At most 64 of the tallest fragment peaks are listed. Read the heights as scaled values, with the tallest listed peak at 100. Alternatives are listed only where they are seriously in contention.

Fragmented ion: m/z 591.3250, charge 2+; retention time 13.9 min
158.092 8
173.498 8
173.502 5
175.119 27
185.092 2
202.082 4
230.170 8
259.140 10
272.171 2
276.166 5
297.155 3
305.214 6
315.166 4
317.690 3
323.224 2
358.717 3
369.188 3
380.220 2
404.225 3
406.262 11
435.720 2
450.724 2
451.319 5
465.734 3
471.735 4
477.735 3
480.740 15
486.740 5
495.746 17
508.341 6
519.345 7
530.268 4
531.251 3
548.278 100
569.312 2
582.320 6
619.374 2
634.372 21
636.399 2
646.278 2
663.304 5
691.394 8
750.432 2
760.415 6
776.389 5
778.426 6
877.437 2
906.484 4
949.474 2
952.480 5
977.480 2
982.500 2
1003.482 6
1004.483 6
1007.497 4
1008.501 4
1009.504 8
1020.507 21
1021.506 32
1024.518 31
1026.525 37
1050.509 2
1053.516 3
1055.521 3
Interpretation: [TMTpro]-TIDGSQTR (near certain)
Mods: a TMTpro tag on the N-terminus
Monoisotopic mass: 1180.6373 Da
Matched intensity: 46%
Backbone bonds with an ion: 7 of 7
Protein's organism: Rattus norvegicus
Residues the ladder does not order: none
Labelled peaks:
mz,ion
175.119,y1
276.166,y2
404.225,y3
548.278,y5
663.304,y6
776.389,y7
406.262,b1
519.345,b2
634.372,b3
691.394,b4
778.426,b5
906.484,b6
158.092,y1-NH3
259.140,y2-NH3
530.268,y5-H2O
531.251,y5-NH3
646.278,y6-NH3
760.415,b5-H2O
750.432,a5
582.320,parent-H2O++
305.214,tag ion

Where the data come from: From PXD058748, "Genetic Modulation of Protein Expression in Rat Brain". The analysed material came from Rattus norvegicus. Recorded for this sample: material: whole brain. Protease for the digest: trypsin. The mass spectrometer used was Orbitrap Fusion, with HCD as the fragmentation method.